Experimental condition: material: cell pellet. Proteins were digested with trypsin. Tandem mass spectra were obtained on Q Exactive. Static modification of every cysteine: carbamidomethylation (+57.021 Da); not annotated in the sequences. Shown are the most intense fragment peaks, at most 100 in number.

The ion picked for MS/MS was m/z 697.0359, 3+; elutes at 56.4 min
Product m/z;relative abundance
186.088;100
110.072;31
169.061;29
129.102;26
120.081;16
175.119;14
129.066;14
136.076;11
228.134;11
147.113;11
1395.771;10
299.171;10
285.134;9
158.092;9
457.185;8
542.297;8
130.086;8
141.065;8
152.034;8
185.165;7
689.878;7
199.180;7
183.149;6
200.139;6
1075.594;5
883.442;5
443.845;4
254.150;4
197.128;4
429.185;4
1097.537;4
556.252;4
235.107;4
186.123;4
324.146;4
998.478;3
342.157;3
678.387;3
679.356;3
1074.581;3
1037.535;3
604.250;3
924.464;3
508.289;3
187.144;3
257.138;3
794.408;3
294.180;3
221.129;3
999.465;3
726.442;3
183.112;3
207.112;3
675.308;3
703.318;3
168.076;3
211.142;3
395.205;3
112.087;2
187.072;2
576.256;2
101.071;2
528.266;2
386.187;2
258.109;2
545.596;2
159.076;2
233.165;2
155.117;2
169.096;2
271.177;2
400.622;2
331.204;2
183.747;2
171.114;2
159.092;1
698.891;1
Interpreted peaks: 175.119: y1 +R; 395.205: y3 +YG; 508.289: y4 +I; 678.387: y6 +AV; 1074.581: y10; 228.134: b2 +IN; 158.092: y1-17; 998.478: b10-17; 200.139: a2; 112.087: immonium R-17; 136.076: immonium Y
Candidate peptides:
  INIGDETGKSPLADAVIYGR (90%)
Elemental formula: C91H149N25O31
Theoretical neutral mass: 2088.0851 Da
Precursor mass error: +0.4 ppm
Share of listed intensity explained: 13%
Bond coverage: 6 of 19
Precursor neutral mass: 2088.086 Da